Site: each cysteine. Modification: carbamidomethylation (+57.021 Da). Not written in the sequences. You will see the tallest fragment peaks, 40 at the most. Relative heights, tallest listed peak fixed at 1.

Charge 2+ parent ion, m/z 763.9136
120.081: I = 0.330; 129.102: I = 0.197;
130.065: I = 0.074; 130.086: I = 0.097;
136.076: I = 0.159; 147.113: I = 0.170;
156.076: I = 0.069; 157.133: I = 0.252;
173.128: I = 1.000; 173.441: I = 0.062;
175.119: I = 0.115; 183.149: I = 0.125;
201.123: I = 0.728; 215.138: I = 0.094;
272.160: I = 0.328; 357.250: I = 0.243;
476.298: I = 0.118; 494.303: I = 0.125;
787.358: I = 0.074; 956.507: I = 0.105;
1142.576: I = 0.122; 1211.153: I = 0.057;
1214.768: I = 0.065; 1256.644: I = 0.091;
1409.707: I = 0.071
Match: LSALVGFMSLWFR
Confidence: 90%
PTMs: none
Molecular formula: C74H111N17O16S
Theoretical neutral mass: 1525.8115 Da
Precursor mass error: +0.7 ppm
From protein: Dol-P-Glc:Glc(2)Man(9)GlcNAc(2)-PP-Dol alpha-1,2-glucosyltransferase (DIE2, Q59YV2)
Residues: 188-200
Peak annotations:
120.081: I = 0.330 <imm. F>; 129.102: I = 0.197 <?>;
130.065: I = 0.074 <?>; 130.086: I = 0.097 <?>;
136.076: I = 0.159 <?>; 147.113: I = 0.170 <?>;
156.076: I = 0.069 <?>; 157.133: I = 0.252 <?>;
173.128: I = 1.000 <a2>; 173.441: I = 0.062 <?>;
175.119: I = 0.115 <y1>; 183.149: I = 0.125 <?>;
201.123: I = 0.728 <b2>; 215.138: I = 0.094 <?>;
272.160: I = 0.328 <b3>; 357.250: I = 0.243 <?>;
476.298: I = 0.118 <?>; 494.303: I = 0.125 <?>;
787.358: I = 0.074 <?>; 956.507: I = 0.105 <?>;
1142.576: I = 0.122 <y9>; 1211.153: I = 0.057 <?>;
1214.768: I = 0.065 <?>; 1256.644: I = 0.091 <?>;
1409.707: I = 0.071 <?>

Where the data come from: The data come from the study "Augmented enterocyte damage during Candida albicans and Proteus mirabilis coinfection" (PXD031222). Species listed for the study: Candida albicans and Proteus mirabilis HI4320. Experimental condition: strain: HI4320; medium: KBM cell culture medium; treatment: none (unconditioned medium); time: 5 h. The digesting enzyme was trypsin. The mass spectrometer was Q Exactive HF.